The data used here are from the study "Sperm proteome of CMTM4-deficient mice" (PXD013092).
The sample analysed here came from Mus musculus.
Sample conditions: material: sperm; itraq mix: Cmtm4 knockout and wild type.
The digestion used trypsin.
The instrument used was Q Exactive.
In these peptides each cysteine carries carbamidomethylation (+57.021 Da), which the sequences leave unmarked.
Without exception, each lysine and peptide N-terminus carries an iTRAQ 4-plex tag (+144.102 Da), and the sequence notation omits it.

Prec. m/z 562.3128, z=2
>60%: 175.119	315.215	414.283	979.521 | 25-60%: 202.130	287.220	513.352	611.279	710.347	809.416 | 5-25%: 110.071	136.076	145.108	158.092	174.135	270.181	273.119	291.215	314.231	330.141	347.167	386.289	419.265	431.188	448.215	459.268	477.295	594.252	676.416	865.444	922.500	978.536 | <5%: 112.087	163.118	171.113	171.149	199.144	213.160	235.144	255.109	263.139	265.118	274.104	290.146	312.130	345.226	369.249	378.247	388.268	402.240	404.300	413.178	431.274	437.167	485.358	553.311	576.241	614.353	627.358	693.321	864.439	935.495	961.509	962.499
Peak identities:
y1: 175.119
y2: 290.146
y3: 347.167
y4: 448.215
y5: 611.279
y6: 710.347
y7: 809.416
y8: 922.500
b1: 202.130
b2: 315.215
b3: 414.283
b4: 513.352
b5: 676.416
y1-NH3: 158.092
y2-NH3: 273.119
y3-NH3: 330.141
y4-NH3: 431.188
y5-NH3: 594.252
y6-NH3: 693.321
a1: 174.135
a2: 287.220
a3: 386.289
a4: 485.358
parent-H2O(2+): 553.311
int VV-CO: 171.149
int VV: 199.144
int IV: 213.160
int VY-CO: 235.144
int VY: 263.139
int YT: 265.118
int TGD: 274.104
int YTGD: 437.167
immonium R-NH3: 112.087
immonium Y: 136.076
intact tag: 145.108
Possible identities:
- GIVVYTGDR | almost certain
Modifications: only the fixed ones
Elemental formula: C47[13C]3H82N13[15N]O15
Theoretical neutral mass: 1122.6155 Da
Precursor mass error: -4.0 ppm
Cleavages seen: 8 of 8
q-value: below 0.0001
Protein's organism: Mus musculus
Observed mass: 1122.611 Da
Order taken from the database: none